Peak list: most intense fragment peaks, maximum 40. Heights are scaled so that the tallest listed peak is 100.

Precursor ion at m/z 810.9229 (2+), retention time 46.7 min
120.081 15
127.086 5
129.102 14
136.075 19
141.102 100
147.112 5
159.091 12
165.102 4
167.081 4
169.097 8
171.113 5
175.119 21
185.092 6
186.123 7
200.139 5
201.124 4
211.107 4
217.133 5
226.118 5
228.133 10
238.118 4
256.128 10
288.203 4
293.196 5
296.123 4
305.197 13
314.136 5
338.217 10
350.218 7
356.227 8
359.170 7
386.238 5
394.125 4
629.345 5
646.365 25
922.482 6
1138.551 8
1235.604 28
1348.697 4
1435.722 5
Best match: K[Carbamidomethyl]SLPSEFEPFNLR (60%) or [Carbamidomethyl]-KSLPSEFEPFNLR (30%)
Neutral mass: 1619.831 Da
Identified fragments (first sequence): {"F immonium": 120.081, "y1": 175.119, "b2-NH3": 256.128, "y2": 288.203, "int(PSE-H2O)": 296.123, "int(PSE)": 314.136, "int(PFN)": 359.170, "b3": 386.238, "y5-NH3": 629.345, "y5": 646.365, "y7": 922.482, "y9": 1138.551, "y10": 1235.604, "y11": 1348.697, "y12": 1435.722}

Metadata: The digesting enzyme was trypsin. Fragmentation was carried out by HCD.